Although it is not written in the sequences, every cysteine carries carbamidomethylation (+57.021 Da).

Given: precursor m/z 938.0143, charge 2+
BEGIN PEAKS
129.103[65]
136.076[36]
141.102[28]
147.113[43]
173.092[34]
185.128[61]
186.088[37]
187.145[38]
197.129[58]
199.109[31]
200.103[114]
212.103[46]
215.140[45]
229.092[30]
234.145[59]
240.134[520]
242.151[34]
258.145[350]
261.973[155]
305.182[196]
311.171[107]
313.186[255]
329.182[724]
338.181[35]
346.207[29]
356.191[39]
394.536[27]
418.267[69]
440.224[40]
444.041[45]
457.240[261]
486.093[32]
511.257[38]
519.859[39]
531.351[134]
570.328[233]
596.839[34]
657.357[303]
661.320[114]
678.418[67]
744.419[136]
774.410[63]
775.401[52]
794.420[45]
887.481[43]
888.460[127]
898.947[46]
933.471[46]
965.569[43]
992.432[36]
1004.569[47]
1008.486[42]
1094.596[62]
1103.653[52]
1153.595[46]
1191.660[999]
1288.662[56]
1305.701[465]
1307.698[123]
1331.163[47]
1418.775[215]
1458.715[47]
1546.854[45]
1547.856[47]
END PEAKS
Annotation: 147.113 y1+, 234.145 y2+, 305.182 y3+, 418.267 y4+, 531.351 y5+, 678.418 y6+, 965.569 y9+, 1094.596 y10+, 1191.660 y11+, 1305.701 y12+, 1418.775 y13+, 1546.854 y14+, 258.145 b2+, 329.182 b3+, 457.240 b4+, 570.328 b5+, 129.103 y1-H2O+, 1288.662 y12-NH3+, 240.134 b2-H2O+, 311.171 b3-H2O+, 185.128 int LA, 200.103 int AQ, 212.103 int NP, 242.151 int QL, 313.186 int LAQ, 356.191 int QLN, 661.320 int PESSLF, 1547.856 y14+ iso1
Top hit: [Carbamyl]-TLAQLNPESSLFIIASK
Match probability: 99%
Elemental formula: C84H139N21O27
Theoretical neutral mass: 1874.0149 Da
Error: -0.5 ppm
Intensity explained: 72%
Cleavages seen: 13 of 16
Source protein: Glucose-6-phosphate isomerase (GPI, P06744)
Order not fixed by the main ion series: T1-L2, S9-L11

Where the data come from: Organism of origin: Homo sapiens. Sample conditions: strain: U2OS; treatment: hydroxyurea; time: 2 h; extract: His10-SUMO-2 conjugate purification (denaturing). The digesting enzyme was trypsin. Ion dissociation was performed by HCD.